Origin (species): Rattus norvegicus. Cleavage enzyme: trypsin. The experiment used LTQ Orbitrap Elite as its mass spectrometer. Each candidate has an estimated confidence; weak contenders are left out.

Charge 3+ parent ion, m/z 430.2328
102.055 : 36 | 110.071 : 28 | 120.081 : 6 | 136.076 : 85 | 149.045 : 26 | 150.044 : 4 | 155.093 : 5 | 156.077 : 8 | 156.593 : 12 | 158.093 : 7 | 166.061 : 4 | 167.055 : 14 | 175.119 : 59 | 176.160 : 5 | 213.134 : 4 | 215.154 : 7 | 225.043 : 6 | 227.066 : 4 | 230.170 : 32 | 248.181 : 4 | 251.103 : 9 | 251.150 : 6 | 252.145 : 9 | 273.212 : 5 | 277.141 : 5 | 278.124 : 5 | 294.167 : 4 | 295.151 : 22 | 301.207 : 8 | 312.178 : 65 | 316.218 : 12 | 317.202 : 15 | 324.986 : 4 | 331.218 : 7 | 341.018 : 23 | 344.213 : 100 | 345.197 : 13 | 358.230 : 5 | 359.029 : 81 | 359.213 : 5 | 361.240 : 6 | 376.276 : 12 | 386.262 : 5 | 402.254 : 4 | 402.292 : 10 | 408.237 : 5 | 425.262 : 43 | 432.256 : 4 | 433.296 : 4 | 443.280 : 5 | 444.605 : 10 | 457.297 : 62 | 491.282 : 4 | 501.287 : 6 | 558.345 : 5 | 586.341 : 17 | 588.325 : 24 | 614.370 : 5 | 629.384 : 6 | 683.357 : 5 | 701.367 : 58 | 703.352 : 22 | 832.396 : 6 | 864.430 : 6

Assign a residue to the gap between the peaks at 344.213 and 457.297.
The peaks are 113.084 apart, matching leucine or isoleucine (L/I) with residue mass 113.084.

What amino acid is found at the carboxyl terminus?
The residue is arginine (R).

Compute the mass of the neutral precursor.
1287.677 Da, calculated as (m/z − 1.00728) × 3.

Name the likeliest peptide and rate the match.
* (+229.16)-NIEDYIHR, probability 99%

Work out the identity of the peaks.
102.055 imm E, 110.071 imm H, 136.076 imm Y, 156.593 y2++, 158.093 y1-NH3+, 175.119 y1+, 213.134 y3++, 230.170 cleaved tag, 251.150 internal-IH, 294.167 y2-H2O+, 295.151 y2-NH3+, 312.178 y2+, 316.218 a1+, 344.213 b1+, 408.237 y3-NH3+, 425.262 y3+, 457.297 b2+, 558.345 a3+, 586.341 b3+, 588.325 y4+, 683.357 b4-H2O+, 701.367 b4+, 703.352 y5+, 832.396 y6+, 864.430 b5+

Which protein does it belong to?
Probable ATP-dependent RNA helicase DDX23 (Ddx23, A6KC96), residues 743 to 750.

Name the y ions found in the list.
y1, y2, y3, y4, y5 and y6.